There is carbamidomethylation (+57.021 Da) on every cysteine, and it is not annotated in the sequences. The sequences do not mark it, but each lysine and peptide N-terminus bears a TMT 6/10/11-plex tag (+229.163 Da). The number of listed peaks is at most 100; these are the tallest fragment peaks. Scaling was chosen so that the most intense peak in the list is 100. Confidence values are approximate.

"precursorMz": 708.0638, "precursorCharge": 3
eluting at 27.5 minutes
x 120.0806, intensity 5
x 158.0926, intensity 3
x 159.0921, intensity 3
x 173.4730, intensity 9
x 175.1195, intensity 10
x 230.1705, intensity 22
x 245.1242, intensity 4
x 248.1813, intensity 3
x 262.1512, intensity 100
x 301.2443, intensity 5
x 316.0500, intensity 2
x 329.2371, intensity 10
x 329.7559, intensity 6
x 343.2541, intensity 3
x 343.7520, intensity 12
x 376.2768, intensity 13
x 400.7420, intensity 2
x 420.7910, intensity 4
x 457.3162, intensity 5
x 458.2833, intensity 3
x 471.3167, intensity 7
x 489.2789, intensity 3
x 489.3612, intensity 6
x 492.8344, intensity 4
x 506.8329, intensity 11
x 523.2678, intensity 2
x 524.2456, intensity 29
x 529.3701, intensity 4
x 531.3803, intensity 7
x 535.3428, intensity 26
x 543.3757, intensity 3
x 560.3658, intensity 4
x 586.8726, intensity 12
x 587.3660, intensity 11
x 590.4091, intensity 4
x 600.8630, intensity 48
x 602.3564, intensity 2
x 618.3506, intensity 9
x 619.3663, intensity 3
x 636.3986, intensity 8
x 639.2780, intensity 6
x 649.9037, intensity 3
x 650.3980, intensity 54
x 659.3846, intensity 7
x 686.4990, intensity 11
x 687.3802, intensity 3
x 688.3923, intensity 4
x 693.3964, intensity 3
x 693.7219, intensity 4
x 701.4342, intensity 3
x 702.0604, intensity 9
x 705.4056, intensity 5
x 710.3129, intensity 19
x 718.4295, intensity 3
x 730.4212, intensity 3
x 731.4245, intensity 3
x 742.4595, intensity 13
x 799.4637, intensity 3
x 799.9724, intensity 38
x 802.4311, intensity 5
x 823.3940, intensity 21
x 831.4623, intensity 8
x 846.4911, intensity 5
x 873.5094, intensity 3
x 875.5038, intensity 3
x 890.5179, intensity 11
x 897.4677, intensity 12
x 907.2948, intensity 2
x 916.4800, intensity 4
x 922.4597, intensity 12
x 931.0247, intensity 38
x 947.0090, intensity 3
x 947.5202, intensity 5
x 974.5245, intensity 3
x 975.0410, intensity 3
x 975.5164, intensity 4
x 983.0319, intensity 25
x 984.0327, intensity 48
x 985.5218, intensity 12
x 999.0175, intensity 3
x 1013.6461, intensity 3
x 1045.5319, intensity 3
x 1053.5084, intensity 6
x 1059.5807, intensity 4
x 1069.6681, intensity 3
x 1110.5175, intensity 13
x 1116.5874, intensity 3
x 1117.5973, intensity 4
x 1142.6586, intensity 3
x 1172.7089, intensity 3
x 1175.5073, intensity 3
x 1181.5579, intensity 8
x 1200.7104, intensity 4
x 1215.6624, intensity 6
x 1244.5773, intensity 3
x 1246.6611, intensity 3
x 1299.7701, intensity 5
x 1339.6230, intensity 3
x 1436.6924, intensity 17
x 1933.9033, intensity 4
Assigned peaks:
175.1195	y1
262.1512	y2
524.2456	y4
639.2780	y5
710.3129	y6
823.3940	y7
922.4597	y8
1053.5084	y9
1110.5175	y10
1181.5579	y11
1339.6230	y13
1436.6924	y14
897.4677	y15++
329.2371	b1
686.4990	b2
343.7520	b2++
420.7910	b4++
471.3167	b5++
506.8329	b6++
1069.6681	b7
535.3428	b7++
1200.7104	b8
600.8630	b8++
1299.7701	b9
650.3980	b9++
742.4595	b11++
799.9724	b12++
873.5094	b13++
931.0247	b14++
974.5245	b15++
158.0926	y1-NH3
245.1242	y2-NH3
301.2443	a1
702.0604	parent-H2O+++
120.0806	imm(F)
230.1705	cleaved tag
Assignment: VKPGTAGMVLADFDSR
Chance of being right: 99%
PTMs: only the fixed ones
Chemical formula: C88[13C]8H158N22[15N]2O27S
Calculated monoisotopic mass: 2121.1658 Da
Precursor error: +1.8 ppm
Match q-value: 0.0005
From protein: Nicastrin (CHLRE_06g294400v5, A0A2K3DQH1)
Residues: 368-383
Species: Chlamydomonas reinhardtii

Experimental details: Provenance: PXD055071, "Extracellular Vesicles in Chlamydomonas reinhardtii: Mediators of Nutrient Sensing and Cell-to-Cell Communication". Organism(s): Chlamydomonas reinhardtii. Sample conditions: material: extracellular vesicles from culture medium. For digestion, trypsin was used. Setup: Orbitrap Fusion, HCD.